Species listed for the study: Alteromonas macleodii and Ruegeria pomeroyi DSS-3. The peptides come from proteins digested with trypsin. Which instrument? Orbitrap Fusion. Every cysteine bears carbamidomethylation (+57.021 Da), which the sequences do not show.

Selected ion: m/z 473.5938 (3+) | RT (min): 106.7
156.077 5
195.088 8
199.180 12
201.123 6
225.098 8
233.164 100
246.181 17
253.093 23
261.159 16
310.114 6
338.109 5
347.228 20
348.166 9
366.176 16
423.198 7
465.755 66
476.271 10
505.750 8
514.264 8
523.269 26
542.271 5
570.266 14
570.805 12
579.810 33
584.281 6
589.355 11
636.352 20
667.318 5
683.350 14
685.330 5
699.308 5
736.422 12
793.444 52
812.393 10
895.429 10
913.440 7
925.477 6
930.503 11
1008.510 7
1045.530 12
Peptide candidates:
1. FLLDHGFLETVK (99%)
Modifications: none | Mass error: -0.7 ppm | Matched intensity: 81% | Bonds covered: 10 of 11 | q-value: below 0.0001 | Stretches of unproven order: V11-K12
Peaks accounted for: 195.088 -> HG internal | 201.123 -> TV internal | 225.098 -> DH-CO internal | 233.164 -> a2 | 246.181 -> y2 | 253.093 -> DH internal | 261.159 -> b2 | 310.114 -> DHG internal | 347.228 -> y3 | 366.176 -> LDH internal | 423.198 -> LDHG internal | 465.755 -> y8^2 | 476.271 -> y4 | 514.264 -> y9-H2O^2 | 523.269 -> y9^2 | 570.805 -> y10-H2O^2 | 579.810 -> y10^2 | 589.355 -> y5 | 636.352 -> y11^2 | 683.350 -> b6 | 736.422 -> y6 | 793.444 -> y7 | 930.503 -> y8 | 1045.530 -> y9